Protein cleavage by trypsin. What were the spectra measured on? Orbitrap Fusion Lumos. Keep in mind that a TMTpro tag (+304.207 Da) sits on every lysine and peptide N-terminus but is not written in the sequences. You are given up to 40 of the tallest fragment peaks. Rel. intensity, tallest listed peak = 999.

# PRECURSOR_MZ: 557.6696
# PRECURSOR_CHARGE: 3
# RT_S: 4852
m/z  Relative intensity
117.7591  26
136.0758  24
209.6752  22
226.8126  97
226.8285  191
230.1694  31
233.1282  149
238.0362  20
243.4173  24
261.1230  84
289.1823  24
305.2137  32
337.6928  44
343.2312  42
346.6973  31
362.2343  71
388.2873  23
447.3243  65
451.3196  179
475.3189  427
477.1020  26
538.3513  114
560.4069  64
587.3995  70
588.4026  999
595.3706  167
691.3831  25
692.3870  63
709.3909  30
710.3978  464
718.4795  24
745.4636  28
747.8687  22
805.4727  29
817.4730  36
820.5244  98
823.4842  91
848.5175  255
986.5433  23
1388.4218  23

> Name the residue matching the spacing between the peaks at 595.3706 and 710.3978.
The two peaks differ by 115.0272; this matches asparagine (N) with deamidation, residue mass 115.0269.

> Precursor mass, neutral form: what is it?
Computed: 1669.987 Da. Method: (m/z − 1.00728) × 3.

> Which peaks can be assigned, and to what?
| m/z | ion |
|---|---|
| 136.0758 | Imm-Y |
| 233.1282 | internal PY-CO |
| 261.1230 | internal PY |
| 289.1823 | y_3-H2O^2 |
| 305.2137 | intact tag |
| 346.6973 | y_4-H2O^2 |
| 362.2343 | b_1 |
| 447.3243 | a_2 |
| 451.3196 | y_1 |
| 475.3189 | b_2 |
| 538.3513 | y_2 |
| 560.4069 | a_3 |
| 588.4026 | b_3 |
| 595.3706 | y_3 |
| 692.3870 | y_4-H2O |
| 710.3978 | y_4 |
| 805.4727 | y_5-H2O |
| 820.5244 | a_5 |
| 823.4842 | y_5 |
| 848.5175 | b_5 |
| 986.5433 | y_6 |

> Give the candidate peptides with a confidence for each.
GLLPYLN[Deamidated]GSK (confidence 0.99)